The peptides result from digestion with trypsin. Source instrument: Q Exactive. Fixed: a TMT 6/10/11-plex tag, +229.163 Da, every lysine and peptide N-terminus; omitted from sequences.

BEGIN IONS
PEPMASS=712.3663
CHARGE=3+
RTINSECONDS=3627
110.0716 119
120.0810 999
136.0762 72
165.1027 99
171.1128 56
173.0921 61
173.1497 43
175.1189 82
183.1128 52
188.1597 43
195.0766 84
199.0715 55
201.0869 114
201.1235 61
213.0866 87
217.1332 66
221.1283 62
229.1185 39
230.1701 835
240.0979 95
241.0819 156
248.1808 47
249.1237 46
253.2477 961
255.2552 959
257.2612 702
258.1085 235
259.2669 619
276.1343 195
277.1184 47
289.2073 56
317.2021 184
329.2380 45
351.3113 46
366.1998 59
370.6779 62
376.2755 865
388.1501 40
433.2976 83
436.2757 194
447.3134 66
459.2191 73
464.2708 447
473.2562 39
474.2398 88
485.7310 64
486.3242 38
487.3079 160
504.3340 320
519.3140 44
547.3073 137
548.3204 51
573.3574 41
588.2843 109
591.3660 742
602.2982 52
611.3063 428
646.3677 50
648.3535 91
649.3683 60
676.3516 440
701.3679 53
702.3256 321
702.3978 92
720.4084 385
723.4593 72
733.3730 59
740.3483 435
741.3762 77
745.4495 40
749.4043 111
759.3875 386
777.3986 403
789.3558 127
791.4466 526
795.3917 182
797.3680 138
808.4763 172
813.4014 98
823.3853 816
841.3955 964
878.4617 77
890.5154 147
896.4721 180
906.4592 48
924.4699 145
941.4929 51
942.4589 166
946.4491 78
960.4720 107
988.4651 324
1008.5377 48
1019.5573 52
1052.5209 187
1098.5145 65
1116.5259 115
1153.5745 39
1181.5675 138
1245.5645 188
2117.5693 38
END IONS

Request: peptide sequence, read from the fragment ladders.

With a charge of 3+, the precursor at m/z 712.3663 amounts to 2134.077 Da as a neutral molecule.

Starting from water plus a proton (19.018), the y series reads from the C-terminus:
y1 376.2755: +357.2577 = K(+229.16)
y2 504.3340: +128.0585 = Q
y3 591.3660: +87.0320 = S
y4 720.4084: +129.0424 = E
y5 791.4466: +71.0382 = A
y6 890.5154: +99.0688 = V
y7 1019.5573: +129.0419 = E
From the end of the y ladder to the whole peptide (MH+): 1115.53 = a gap that this step does not resolve

The b ladder begins at 1.007 (a proton) and is read from the N-terminus:
b1 317.2021: +316.1948 = S with the terminal +229.16
b2 464.2708: +147.0687 = F
b3 611.3063: +147.0355 = M(+15.99)
b4 740.3483: +129.0420 = E
b5 841.3955: +101.0472 = T
b6 988.4651: +147.0696 = F
b7 1116.5259: +128.0608 = Q
b8 1245.5645: +129.0386 = E

The peptide SFM[Oxidation]ETFQEVAESQK is the match, with a theoretical mass of 2134.066 Da.

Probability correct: 0.99
Assigned peaks:
imm F 120.0810
internal VA 171.1128
internal AE-CO 173.0921
internal AE 201.0869
internal EV-CO 201.1235
internal TF-CO 221.1283
internal EV 229.1185
tag ion 230.1701
internal QE-H2O 240.0979
internal TF 249.1237
internal QE 258.1085
internal FQ 276.1343
a1 289.2073
b1 317.2021
y1 376.2755
a2 436.2757
b2 464.2708
y2-H2O 486.3242
y2-NH3 487.3079
y2 504.3340
b3-CH4SO 547.3073
y3-H2O 573.3574
y3 591.3660
b3 611.3063
b4-CH4SO 676.3516
y4-H2O 702.3978
y4 720.4084
b4 740.3483
b5-CH4SO 777.3986
y5 791.4466
a5 813.4014
b5-H2O 823.3853
b5 841.3955
y6 890.5154
b6-CH4SO 924.4699
a6 960.4720
b6 988.4651
y7 1019.5573
b7-CH4SO 1052.5209
b7-H2O 1098.5145
b7 1116.5259
b8-CH4SO 1181.5675
b8 1245.5645